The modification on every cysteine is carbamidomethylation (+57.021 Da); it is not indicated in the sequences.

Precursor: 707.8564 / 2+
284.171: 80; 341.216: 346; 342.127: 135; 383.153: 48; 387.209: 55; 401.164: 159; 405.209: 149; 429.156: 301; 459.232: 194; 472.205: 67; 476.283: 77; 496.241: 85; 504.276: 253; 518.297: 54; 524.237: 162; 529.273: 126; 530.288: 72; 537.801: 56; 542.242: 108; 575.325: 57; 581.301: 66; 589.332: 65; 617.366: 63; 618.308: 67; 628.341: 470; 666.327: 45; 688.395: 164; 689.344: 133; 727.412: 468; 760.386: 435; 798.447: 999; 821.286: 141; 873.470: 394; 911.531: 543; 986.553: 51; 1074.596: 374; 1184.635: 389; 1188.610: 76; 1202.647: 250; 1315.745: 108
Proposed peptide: [Delta:H(2)C(2)]-AEDSLLAAEEAAAK - high, 85%; alternatively something unlisted - very low, 15%
Precursor error: -0.3 ppm | Explained intensity: 26% | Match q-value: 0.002 | Source protein: Isoform 6 of Tropomyosin alpha-1 chain (TPM1, P09493-6) | Position in protein: 67-80 | Species: Homo sapiens | Neutral mass: 1413.698 Da
Fragment matches: 342.127 b3+, 401.164 a4+, 429.156 b4+, 524.237 b5-H2O+, 542.242 b5+, 618.308 y6+, 689.344 y7+, 760.386 y8+, 873.470 y9+, 986.553 y10+, 1188.610 y12+

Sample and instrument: Sample from Homo sapiens. Proteolysis was carried out with trypsin. Which instrument? timsTOF Pro. The peak lists were processed by MaxQuant, which moves fragments of known charge to their 1+ m/z.